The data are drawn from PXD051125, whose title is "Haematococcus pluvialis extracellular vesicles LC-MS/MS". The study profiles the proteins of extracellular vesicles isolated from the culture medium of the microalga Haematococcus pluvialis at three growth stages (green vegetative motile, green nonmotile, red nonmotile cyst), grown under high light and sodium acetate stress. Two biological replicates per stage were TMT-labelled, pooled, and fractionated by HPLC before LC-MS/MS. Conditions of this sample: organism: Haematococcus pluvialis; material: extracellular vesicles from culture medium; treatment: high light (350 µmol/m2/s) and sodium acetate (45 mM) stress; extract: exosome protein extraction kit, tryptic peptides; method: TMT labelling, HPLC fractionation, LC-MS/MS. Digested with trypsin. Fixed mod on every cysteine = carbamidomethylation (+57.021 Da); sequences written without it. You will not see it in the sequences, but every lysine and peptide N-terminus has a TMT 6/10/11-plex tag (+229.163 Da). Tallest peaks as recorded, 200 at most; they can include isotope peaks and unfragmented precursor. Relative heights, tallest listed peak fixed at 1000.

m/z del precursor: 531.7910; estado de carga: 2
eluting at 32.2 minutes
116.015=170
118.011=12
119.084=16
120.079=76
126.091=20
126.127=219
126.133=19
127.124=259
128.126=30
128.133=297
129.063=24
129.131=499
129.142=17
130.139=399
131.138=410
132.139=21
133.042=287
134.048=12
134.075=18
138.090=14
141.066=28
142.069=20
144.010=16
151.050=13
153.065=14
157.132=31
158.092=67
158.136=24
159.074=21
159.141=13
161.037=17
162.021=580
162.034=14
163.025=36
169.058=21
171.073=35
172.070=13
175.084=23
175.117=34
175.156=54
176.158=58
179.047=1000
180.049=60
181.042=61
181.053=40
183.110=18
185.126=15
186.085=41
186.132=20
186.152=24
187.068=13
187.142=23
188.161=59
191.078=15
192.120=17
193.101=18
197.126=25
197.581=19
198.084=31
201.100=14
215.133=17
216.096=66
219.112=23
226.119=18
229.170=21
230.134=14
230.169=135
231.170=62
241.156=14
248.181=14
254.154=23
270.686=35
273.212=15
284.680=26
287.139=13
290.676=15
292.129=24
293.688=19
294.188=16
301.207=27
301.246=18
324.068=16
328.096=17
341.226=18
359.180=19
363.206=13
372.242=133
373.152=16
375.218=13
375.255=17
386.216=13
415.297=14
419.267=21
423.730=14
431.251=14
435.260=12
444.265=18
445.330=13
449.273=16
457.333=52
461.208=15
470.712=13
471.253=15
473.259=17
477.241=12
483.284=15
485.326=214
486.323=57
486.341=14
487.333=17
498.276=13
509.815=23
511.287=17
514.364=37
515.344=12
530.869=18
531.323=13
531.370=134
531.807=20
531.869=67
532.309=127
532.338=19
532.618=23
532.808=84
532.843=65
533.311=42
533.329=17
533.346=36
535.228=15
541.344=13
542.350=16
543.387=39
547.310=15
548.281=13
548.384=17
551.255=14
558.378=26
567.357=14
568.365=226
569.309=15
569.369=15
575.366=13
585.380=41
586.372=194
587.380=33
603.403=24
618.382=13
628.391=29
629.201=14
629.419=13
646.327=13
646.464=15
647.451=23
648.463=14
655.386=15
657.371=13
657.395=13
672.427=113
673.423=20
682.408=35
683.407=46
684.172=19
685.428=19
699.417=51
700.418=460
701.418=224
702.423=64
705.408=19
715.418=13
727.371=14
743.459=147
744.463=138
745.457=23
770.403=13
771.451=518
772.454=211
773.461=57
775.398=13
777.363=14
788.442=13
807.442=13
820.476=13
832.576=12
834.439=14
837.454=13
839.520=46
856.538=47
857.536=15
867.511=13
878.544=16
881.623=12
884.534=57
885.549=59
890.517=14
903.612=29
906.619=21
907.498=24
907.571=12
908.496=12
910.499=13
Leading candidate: AALTNAIC, probability 99%
PTMs: only the fixed ones
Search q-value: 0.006
Precursor neutral mass: 1061.567 Da
Order not fixed by the main ion series: none
Fragment annotation: 179.047 y1 | 771.451 b6 | 129.131 tag reporter | 700.418 b5 | 131.138 tag reporter | 130.139 tag reporter | 128.133 tag reporter | 133.042 Imm-C(cam) | 127.124 tag reporter | 568.365 b4-H2O | 701.418 b5 iso1 | 126.127 tag reporter | 485.326 b3 | 772.454 b6 iso1 | 586.372 b4 | 743.459 a6 | 744.463 a6 iso1 | 230.169 intact tag | 372.242 b2 | 158.092 NA-CO internal | 216.096 TN internal | 702.423 b5 iso2 | 180.049 y1 iso1 | 773.461 b6 iso2 | 884.534 b7 | 457.333 a3 | 856.538 a7 | 186.085 NA internal | 682.408 b5-H2O | 587.380 b4 iso1 | 157.132 AL-CO internal | 198.084 TN-H2O internal | 128.126 tag reporter | 301.207 b1 | 558.378 a4 | 292.129 y2 | 126.133 tag reporter | 161.037 y1-H2O | 129.142 tag reporter | 185.126 AL internal | 569.369 b4-H2O iso1 | 273.212 a1 | 857.536 a7 iso1 | 867.511 b7-NH3 | 134.048 Imm-C(cam) iso1